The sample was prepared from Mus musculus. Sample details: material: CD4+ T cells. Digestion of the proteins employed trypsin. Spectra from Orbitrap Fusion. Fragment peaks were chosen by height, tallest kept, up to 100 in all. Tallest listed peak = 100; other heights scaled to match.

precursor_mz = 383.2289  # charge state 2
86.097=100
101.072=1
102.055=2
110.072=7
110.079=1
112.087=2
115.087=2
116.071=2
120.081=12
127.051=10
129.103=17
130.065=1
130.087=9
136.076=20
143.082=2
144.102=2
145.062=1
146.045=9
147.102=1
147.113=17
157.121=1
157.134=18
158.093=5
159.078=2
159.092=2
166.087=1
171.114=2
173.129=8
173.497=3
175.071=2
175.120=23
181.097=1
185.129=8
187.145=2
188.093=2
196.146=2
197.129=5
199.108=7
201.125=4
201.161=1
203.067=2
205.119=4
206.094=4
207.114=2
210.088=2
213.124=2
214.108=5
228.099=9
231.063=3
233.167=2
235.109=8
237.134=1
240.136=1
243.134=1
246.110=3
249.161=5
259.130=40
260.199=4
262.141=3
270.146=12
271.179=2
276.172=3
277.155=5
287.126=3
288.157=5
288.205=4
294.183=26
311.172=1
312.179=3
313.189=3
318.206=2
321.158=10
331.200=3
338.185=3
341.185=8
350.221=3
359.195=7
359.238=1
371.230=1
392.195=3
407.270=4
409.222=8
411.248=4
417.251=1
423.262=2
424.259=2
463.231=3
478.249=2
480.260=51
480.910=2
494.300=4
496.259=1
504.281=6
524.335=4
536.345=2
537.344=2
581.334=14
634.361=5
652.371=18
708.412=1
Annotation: 147.113 = y1 +K, 294.183 = y2 +F, 407.270 = y3 +L, 494.300 = y4 +S, 581.334 = y5 +S, 652.371 = y6 +A, 185.129 = b2 +IA, 359.195 = b4 +SS, 129.103 = y1-H2O, 130.087 = y1-NH3, 276.172 = y2-H2O, 277.155 = y2-NH3, 634.361 = y6-H2O, 341.185 = b4-H2O, 157.134 = a2, 331.200 = a4, 228.099 = int. ASS-H2O, 246.110 = int. ASS, 270.146 = int. SSL-H2O, 288.157 = int. SSL, 86.097 = imm L/I, 120.081 = imm F
Match: IASSLFK (near certain, 99%)
PTMs: none; Precursor mass error: +0.0 ppm; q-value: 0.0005; From protein: Bcl-2 homologous antagonist/killer (Bak1, O08734); Location: 112-118; Taxon: Mus musculus; Order not shown by the fragments: none